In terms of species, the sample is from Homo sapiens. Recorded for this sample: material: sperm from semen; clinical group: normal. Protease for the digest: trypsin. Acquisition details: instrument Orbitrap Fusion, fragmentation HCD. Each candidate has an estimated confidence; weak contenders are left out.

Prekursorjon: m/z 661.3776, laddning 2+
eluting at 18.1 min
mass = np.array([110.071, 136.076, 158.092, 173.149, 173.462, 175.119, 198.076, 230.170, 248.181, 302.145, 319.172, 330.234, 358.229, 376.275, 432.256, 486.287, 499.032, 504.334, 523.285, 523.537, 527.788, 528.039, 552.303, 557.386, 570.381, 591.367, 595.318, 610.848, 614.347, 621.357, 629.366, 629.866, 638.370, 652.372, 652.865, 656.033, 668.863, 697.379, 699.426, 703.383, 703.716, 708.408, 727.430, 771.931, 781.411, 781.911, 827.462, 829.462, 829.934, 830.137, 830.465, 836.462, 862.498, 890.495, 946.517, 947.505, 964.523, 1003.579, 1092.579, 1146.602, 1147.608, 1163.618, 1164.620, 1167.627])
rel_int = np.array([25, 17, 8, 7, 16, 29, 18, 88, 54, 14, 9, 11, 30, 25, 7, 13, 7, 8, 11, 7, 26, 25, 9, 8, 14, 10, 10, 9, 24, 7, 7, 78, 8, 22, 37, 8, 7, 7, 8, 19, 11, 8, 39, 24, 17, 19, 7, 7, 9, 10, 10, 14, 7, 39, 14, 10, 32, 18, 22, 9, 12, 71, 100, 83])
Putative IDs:
#1 (tmt)-QQQLYIGSR | 0.99
Share of listed intensity explained: 37%; Bonds covered: 7 of 8; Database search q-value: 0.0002; From protein: Semaphorin-3D (SEMA3D, O95025); Residues the ladder does not order: G7-S8
Interpreted peaks:
230.17,tag ion
890.50,b5
727.43,b4
652.87,p-NH3 2+
964.52,y8
358.23,b1
175.12,y1
614.35,b3
652.37,p-H2O 2+
1003.58,b6
136.08,imm Y
836.46,y7
946.52,y8-H2O
302.15,y3-NH3
486.29,b2
330.23,a1
595.32,y5
319.17,y3
158.09,y1-NH3
708.41,y6
862.50,a5
432.26,y4